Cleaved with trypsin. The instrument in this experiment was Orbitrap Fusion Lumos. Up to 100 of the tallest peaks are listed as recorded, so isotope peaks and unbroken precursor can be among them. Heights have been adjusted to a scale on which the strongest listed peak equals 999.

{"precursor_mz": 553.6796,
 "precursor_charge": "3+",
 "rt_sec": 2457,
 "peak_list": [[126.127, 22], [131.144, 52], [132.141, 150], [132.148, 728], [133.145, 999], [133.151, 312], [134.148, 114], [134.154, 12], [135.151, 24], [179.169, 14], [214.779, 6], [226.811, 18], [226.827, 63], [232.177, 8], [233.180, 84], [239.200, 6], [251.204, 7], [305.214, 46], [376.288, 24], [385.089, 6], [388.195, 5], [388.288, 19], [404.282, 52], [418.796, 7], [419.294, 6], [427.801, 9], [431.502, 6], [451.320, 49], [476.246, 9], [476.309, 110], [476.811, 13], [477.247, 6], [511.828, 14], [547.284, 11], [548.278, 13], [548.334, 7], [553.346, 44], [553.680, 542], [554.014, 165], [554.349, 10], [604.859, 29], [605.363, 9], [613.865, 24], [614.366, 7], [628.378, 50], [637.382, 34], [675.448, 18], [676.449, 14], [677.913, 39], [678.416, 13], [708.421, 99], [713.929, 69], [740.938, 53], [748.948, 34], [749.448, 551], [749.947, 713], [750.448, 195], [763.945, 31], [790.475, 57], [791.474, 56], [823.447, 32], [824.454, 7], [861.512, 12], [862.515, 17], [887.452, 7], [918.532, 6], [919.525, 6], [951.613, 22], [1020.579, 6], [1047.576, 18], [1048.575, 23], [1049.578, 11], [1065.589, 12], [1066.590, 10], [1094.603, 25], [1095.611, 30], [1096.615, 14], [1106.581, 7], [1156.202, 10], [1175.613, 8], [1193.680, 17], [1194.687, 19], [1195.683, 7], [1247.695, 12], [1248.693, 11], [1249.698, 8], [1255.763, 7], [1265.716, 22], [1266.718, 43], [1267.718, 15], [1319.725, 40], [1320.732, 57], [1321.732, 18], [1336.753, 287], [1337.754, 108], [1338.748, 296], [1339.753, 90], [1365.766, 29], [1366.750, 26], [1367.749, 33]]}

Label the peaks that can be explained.
451.320 = y1 | 637.382 = y3 | 708.421 = y4 | 823.447 = y5 | 628.378 = y6^2 | 404.282 = b1 | 418.796 = b2^2 | 951.613 = b3 | 476.309 = b3^2 | 511.828 = b4^2 | 604.859 = b6^2 | 376.288 = a1 | 553.680 = prec^3 | 305.214 = whole tag | 126.127 = reporter ion | 131.144 = reporter ion | 132.141 = reporter ion | 132.148 = reporter ion | 133.145 = reporter ion | 133.151 = reporter ion | 134.148 = reporter ion | 134.154 = reporter ion | 135.151 = reporter ion | 419.294 = b2^2+i | 476.811 = b3^2+i | 554.014 = prec^3+i | 554.349 = prec^3+2i | 605.363 = b6^2+i | 824.454 = y5+i

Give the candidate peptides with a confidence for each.
[TMTpro]-VK[TMTpro]DAGEK[TMTpro], 0.95